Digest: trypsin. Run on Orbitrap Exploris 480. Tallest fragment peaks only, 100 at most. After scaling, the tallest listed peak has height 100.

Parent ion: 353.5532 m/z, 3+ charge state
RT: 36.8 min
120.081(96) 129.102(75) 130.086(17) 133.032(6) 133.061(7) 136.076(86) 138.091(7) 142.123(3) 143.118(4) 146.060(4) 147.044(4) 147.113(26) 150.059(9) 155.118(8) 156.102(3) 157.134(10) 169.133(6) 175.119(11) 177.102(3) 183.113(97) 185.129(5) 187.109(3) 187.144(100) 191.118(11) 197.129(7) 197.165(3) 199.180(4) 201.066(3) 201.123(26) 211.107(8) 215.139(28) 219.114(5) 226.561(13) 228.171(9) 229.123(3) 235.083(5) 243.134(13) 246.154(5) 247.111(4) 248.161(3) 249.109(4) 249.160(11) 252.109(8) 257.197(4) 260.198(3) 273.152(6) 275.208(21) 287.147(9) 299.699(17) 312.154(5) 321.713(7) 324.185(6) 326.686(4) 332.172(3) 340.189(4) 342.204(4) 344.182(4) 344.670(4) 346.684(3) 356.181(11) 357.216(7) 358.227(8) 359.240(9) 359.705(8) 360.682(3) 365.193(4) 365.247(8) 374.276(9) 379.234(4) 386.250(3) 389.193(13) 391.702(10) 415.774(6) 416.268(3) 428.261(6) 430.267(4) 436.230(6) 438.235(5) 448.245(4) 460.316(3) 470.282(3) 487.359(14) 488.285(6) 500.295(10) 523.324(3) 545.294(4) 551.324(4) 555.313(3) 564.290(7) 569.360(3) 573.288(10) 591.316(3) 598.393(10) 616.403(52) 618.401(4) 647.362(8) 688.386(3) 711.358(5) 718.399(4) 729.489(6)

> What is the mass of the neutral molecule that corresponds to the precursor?
Neutral mass: 1057.638 Da; formula: (m/z − 1.00728) × 3.

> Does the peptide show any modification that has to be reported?
No reportable modification.

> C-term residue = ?
It is lysine (K).

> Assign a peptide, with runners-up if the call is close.
EVTIELVKK
Reliability: confident

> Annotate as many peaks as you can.
- y1, 147.113
- y2, 275.208
- y3, 374.276
- y4, 487.359
- y5, 616.403
- y6, 729.489
- y6 2+, 365.247
- y7 2+, 415.774
- y1-H2O, 129.102
- y1-NH3, 130.086
- y2-H2O, 257.197
- y5-H2O, 598.393
- y5-H2O 2+, 299.699
- b2-H2O, 211.107
- b3-H2O, 312.154
- a2, 201.123